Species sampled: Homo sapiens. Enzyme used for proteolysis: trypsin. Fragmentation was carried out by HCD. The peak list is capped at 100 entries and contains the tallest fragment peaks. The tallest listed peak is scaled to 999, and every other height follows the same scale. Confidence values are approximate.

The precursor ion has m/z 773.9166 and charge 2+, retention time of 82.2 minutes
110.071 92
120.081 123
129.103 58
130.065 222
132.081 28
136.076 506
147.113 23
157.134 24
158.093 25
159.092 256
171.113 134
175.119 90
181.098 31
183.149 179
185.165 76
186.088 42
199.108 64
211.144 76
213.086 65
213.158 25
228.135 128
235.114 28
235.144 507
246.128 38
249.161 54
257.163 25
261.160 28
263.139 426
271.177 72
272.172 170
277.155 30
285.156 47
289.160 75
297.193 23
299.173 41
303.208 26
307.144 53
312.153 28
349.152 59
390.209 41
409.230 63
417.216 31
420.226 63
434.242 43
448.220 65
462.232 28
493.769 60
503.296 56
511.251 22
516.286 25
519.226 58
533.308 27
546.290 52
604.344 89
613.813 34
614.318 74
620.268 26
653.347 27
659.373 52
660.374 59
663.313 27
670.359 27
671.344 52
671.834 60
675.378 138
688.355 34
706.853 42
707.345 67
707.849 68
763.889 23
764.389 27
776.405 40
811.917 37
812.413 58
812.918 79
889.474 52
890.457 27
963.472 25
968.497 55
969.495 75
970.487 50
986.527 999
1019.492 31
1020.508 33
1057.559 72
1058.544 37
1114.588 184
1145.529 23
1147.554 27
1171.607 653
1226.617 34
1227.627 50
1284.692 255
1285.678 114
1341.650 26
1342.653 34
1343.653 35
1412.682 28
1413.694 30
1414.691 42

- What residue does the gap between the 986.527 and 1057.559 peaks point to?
  The spacing of 71.032 matches alanine (A), whose residue mass is 71.037.

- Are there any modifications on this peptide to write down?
  No, nothing to report.

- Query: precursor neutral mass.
  Applying (m/z − 1.00728) × 2 yields 1545.819 Da.

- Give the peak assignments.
  175.12 -> y1, 289.16 -> y3, 390.21 -> y4, 503.30 -> y5, 604.34 -> y6, 675.38 -> y7, 889.47 -> y9, 986.53 -> y10, 493.77 -> y10(2+), 1057.56 -> y11, 1114.59 -> y12, 1171.61 -> y13, 1284.69 -> y14, 263.14 -> b2, 158.09 -> y1-NH3, 969.50 -> y10-NH3, 235.14 -> a2, 171.11 -> internal-IG, 186.09 -> internal-GGA, 213.09 -> internal-PD, 228.14 -> internal-IGG, 249.16 -> internal-YI-CO, 277.16 -> internal-YI, 299.17 -> internal-IGGA, 312.15 -> internal-PDV, 136.08 -> imm. Y

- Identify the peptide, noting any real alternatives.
  VYIGGAPDVATLTGGR (0.99)

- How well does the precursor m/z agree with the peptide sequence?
  The calculated m/z comes out at 773.9148, for an error of +2.3 ppm.

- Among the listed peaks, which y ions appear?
  y1, y3, y4, y5, y6, y7, y9, y10, y11, y12, y13 and y14.

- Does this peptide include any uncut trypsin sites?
  There are none.

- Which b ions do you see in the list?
  b2.